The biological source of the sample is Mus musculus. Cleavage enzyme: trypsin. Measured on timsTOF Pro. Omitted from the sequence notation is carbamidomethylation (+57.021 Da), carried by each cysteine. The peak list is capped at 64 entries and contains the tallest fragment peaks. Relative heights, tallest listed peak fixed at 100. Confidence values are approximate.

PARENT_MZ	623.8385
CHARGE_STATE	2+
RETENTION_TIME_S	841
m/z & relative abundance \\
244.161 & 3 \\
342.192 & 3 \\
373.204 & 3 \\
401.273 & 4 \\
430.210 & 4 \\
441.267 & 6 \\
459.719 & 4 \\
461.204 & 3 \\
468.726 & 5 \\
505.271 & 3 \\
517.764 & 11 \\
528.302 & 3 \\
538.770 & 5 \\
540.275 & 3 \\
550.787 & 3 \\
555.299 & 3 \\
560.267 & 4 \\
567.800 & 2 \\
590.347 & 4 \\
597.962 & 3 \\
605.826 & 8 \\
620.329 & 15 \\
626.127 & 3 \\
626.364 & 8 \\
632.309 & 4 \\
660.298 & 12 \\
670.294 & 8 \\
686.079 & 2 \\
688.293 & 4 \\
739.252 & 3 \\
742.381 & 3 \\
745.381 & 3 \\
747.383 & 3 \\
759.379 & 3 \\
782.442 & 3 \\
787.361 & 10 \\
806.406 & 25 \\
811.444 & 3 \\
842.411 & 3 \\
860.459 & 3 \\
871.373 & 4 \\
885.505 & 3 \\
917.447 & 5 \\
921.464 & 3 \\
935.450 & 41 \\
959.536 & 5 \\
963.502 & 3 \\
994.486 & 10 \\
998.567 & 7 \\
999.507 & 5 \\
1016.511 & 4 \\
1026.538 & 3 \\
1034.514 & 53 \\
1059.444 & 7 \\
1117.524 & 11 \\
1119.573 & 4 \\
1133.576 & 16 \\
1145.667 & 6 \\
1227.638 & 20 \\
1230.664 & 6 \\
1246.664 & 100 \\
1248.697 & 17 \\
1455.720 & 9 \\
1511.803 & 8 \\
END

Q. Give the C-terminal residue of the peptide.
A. K, that is, lysine.

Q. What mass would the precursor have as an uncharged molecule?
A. 1245.662 Da, found by subtracting 1.00728 from the m/z and multiplying the difference by 2.

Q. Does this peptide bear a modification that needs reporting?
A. The answer is no.

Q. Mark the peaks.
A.
620.33  y5
806.41  y6 +W
935.45  y7 +E
1034.51  y8 +V
517.76  y8^2+
1133.58  y9 +V
441.27  b4
742.38  b6 +WD
999.51  b8 +KE
550.79  b9^2+ +T
917.45  y7-H2O
459.72  y7-NH3^2+
1016.51  y8-H2O
1246.66  parent
430.21  internal WDK

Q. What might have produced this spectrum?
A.
  LVVEWDKETK (confident)